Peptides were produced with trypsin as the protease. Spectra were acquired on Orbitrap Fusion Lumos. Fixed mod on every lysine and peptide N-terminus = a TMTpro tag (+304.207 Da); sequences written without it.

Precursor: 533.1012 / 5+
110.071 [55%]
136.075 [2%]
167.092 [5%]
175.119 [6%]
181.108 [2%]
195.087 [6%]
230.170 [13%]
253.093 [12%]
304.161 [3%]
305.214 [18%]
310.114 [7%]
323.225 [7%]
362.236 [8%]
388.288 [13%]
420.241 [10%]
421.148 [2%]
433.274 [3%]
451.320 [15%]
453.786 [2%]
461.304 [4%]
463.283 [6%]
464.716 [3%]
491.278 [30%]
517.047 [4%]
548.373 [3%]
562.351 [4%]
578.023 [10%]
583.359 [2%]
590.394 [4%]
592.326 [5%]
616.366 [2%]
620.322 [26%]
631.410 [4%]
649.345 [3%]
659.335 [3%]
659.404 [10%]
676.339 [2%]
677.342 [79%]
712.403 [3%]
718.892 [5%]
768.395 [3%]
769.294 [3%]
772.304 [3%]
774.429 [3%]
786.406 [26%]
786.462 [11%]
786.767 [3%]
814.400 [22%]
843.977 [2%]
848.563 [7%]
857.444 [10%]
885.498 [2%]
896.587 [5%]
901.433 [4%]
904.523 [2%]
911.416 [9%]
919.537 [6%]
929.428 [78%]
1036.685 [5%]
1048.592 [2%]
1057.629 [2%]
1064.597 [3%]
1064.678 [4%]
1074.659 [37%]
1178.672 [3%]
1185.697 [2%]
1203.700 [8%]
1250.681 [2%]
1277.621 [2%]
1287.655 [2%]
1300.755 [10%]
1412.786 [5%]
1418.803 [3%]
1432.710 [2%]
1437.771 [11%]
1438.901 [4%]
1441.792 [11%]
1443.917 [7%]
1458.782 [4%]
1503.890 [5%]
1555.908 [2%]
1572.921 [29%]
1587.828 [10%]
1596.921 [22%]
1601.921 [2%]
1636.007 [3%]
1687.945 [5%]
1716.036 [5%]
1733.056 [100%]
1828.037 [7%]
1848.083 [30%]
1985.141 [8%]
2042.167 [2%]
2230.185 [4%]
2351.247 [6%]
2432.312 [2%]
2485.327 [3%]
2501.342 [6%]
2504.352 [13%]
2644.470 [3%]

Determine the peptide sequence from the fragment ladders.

Taking the precursor at m/z 533.1012 with its charge of 5+, we get a neutral mass of 2660.470 Da.

Take water plus a proton (19.018) as the start and read the y series from the C-terminus:
y1 451.320: +432.302 = K(+304.21)
y(n) 848.563: +397.243 = residues left unassigned
y(n) 1074.659: +226.096 = maybe E + P; order not shown
y(n) 1203.700: +129.041 = E
y(n) 1636.007: +432.307 = K(+304.21)
y(n) 1733.056: +97.049 = P
y(n) 1848.083: +115.027 = D
y(n) 1985.141: +137.058 = H
y(n) 2042.167: +57.026 = G
Last y -> MH+ (whole peptide): 619.31 = maybe E + W, after taking off the terminal +304.21; order not shown

Take a proton (1.007) as the start and read the b series from the N-terminus:
b1 362.236: +361.229 = G with the terminal +304.21
b2 491.278: +129.042 = E
b3 620.322: +129.044 = E
b4 677.342: +57.020 = G
b5 814.400: +137.058 = H
b6 929.428: +115.028 = D
b8 1458.782: +529.354 = maybe K(+304.21) + P; order not shown
b9 1587.828: +129.046 = E

Partial sequence: GEEGHDPKE[gap 226.096][gap 397.243]K.

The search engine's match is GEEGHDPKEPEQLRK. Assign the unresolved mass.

- PE: calculated 226.095, observed 226.096
- QLR: calculated 397.244, observed 397.243
Calculated mass 2660.470 Da; observed 2660.470 Da.

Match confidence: 99%
Matched peaks: {"y1": 451.320, "y4": 848.563, "y6": 1074.659, "y7": 1203.700, "y8": 1636.007, "y9": 1733.056, "y10": 1848.083, "y11": 1985.141, "y12": 2042.167, "b1": 362.236, "b2": 491.278, "b3": 620.322, "b4": 677.342, "b5": 814.400, "b6": 929.428, "b8": 1458.782, "b9": 1587.828, "y2-NH3": 590.394, "y6-NH3": 1057.629, "y7-H2O": 1185.697, "y9-NH3": 1716.036, "b4-H2O": 659.335, "b6-H2O": 911.416, "a2": 463.283, "a3": 592.326, "a4": 649.345, "a5": 786.406, "a6": 901.433, "internal-GH-CO": 167.092, "internal-GH": 195.087, "internal-HD": 253.093, "internal-GHD": 310.114, "internal-KE": 562.351, "internal-PKE": 659.404, "internal-DPKE": 774.429, "internal-PKEPE": 885.498, "imm(H)": 110.071, "intact tag": 305.214}